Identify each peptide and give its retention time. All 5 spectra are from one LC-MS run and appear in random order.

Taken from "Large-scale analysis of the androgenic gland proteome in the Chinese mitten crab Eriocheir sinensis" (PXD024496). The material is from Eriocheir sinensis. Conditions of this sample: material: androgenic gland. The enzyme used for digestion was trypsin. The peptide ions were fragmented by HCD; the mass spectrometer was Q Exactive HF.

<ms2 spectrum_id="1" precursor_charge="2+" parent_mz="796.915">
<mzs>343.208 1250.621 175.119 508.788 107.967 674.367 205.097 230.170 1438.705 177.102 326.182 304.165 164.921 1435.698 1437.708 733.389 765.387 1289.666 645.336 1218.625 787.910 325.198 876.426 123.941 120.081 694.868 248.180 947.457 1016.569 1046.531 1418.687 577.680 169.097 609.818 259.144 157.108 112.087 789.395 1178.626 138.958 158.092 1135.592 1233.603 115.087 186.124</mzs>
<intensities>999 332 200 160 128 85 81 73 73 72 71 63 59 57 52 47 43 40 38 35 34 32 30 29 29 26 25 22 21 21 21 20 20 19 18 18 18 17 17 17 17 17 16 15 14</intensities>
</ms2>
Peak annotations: 343.208 is y3 | 1250.621 is b10 | 175.119 is y1 | 508.788 is y7^2 | 674.367 is int(DSK(+229.16)N) | 205.097 is b2 | 230.170 is tag ion | 177.102 is a2 | 326.182 is y3-17 | 304.165 is b3 | 1289.666 is y10 | 645.336 is y10^2 | 1218.625 is y9 | 787.910 is precursor-18^2 | 325.198 is y3-18 | 120.081 is imm(F) | 694.868 is y11^2 | 1016.569 is y7 | 169.097 is int(PA) | 609.818 is y9^2 | 157.108 is y1-18 | 112.087 is imm(R-17) | 158.092 is y1-17 | 1135.592 is b9 | 1233.603 is b10-17
Putative IDs:
#1 GFVASDSK(+229.16)NDPAR (prob. 0.99)
Retention time: 15.0 min

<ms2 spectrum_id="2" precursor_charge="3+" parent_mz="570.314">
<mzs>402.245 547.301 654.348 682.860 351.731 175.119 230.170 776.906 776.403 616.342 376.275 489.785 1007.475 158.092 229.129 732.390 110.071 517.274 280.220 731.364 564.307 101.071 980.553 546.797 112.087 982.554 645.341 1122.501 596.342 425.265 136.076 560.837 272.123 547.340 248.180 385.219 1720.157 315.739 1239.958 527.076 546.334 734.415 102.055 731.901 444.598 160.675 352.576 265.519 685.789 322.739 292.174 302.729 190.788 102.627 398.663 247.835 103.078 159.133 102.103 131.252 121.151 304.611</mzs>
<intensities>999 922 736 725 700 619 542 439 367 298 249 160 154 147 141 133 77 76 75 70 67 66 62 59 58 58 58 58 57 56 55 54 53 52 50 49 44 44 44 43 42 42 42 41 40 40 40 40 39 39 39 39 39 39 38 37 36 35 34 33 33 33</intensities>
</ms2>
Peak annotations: 402.245 is y4 | 547.301 is b5^2 | 654.348 is b7^2 | 682.860 is b8^2 | 351.731 is b2^2 | 175.119 is y1 | 230.170 is tag ion | 616.342 is y6 | 489.785 is b4^2 | 1007.475 is y9 | 158.092 is y1-17 | 229.129 is y2-17 | 732.390 is b9^2 | 517.274 is y5 | 731.364 is y7 | 564.307 is precursor-18^3 | 112.087 is imm(R-17) | 645.341 is b7-18^2 | 1122.501 is y10 | 425.265 is b3^2 | 272.123 is int(VDG) | 385.219 is y4-17 | 102.055 is imm(E)
Putative IDs:
#1 (+229.16)-K(+229.16)DFEDVDGVAR (prob. 0.99)
Retention time: 28.6 min

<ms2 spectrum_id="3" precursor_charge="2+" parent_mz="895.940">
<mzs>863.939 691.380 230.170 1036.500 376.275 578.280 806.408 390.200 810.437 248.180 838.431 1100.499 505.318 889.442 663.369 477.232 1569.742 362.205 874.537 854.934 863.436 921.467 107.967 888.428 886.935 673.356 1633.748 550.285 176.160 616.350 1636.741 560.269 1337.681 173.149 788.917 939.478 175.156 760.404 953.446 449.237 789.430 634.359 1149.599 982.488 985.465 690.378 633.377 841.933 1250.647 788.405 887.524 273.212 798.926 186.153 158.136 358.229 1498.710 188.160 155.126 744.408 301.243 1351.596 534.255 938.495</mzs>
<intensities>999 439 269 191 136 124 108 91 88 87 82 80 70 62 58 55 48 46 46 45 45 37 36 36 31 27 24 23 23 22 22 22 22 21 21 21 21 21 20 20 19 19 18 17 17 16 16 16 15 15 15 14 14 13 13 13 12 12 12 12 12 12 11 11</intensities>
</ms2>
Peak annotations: 863.939 is precursor-64^2 | 691.380 is y4 | 230.170 is tag ion | 1036.500 is b7-64 | 376.275 is y1 | 578.280 is b3 | 806.408 is y5 | 390.200 is b1 | 810.437 is a5 | 838.431 is b5 | 1100.499 is b7 | 505.318 is y2 | 889.442 is y6-64 | 477.232 is b2 | 362.205 is a1 | 921.467 is b6-64 | 886.935 is precursor-18^2 | 673.356 is b4-18 | 550.285 is a3 | 616.350 is y3-18 | 560.269 is b3-18 | 1337.681 is y10-64 | 953.446 is y6 | 449.237 is a2 | 634.359 is y3 | 1149.599 is y8-64 | 985.465 is b6 | 1250.647 is y9-64 | 788.405 is y5-18 | 1351.596 is b10-64
Putative IDs:
#1 (+229.16)-C(+57.02)STIFM(+15.99)N(+0.98)GEEK(+229.16) (prob. 0.99)
Retention time: 32.0 min

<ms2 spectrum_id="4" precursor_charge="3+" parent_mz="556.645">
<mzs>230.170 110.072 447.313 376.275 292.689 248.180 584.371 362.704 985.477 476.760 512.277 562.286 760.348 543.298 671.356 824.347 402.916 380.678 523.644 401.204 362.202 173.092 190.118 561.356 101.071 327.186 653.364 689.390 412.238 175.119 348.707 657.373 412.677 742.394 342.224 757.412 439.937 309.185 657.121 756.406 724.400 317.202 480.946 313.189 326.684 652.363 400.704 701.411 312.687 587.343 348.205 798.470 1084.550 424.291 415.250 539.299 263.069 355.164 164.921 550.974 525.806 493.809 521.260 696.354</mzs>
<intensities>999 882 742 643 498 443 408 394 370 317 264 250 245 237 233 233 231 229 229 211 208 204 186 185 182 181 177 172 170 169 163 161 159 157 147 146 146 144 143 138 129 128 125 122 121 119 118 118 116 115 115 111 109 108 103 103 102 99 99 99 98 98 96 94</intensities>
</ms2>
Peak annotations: 230.170 is tag ion | 110.072 is imm(H) | 447.313 is y2 | 376.275 is y1 | 292.689 is y3^2 | 584.371 is y3 | 985.477 is b7 | 543.298 is b3 | 671.356 is b4 | 101.071 is imm(Q) | 742.394 is b5 | 342.224 is y4^2 | 317.202 is b1 | 798.470 is y5 | 1084.550 is b8 | 355.164 is int(PEQ)
Putative IDs:
#1 (+229.16)-SPEQAQDVHAK(+229.16) (prob. 0.90)
Retention time: 14.5 min

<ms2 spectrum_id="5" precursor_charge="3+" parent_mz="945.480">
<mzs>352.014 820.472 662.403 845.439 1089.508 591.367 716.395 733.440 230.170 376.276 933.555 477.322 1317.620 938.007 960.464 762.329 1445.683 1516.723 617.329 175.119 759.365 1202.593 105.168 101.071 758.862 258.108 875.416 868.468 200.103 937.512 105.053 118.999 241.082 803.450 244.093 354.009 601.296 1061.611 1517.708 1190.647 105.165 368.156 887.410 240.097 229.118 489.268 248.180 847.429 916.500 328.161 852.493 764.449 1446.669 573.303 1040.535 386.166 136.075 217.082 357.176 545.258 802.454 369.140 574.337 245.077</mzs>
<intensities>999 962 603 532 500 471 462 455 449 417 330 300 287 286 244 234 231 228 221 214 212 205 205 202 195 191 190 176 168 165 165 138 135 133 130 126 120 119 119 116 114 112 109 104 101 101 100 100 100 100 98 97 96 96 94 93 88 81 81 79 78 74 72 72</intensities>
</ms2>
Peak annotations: 820.472 is y6 | 662.403 is y4 | 845.439 is b5 | 1089.508 is b7 | 591.367 is y3 | 716.395 is b4 | 733.440 is y5 | 230.170 is tag ion | 376.276 is y1 | 933.555 is y7 | 477.322 is y2 | 1317.620 is b9 | 960.464 is b6 | 1445.683 is b10 | 1516.723 is b11 | 617.329 is b3 | 1202.593 is b8 | 101.071 is imm(Q) | 258.108 is int(QE) | 200.103 is int(QA) | 803.450 is y6-17 | 244.093 is int(DQ) | 1061.611 is y8 | 1190.647 is y9 | 368.156 is int(QEQ-18) | 240.097 is int(QE-18) | 229.118 is int(VE) | 489.268 is b2 | 328.161 is int(QAQ) | 386.166 is int(QEQ) | 217.082 is int(EN(+0.98)-28) | 357.176 is int(QVE) | 802.454 is y6-18 | 574.337 is y3-17 | 245.077 is int(EN(+0.98))
Putative IDs:
#1 (+229.16)-MQQVEN(+0.98)ELDQAQEQLSAANTK(+229.16) (prob. 0.99)
Retention time: 49.0 min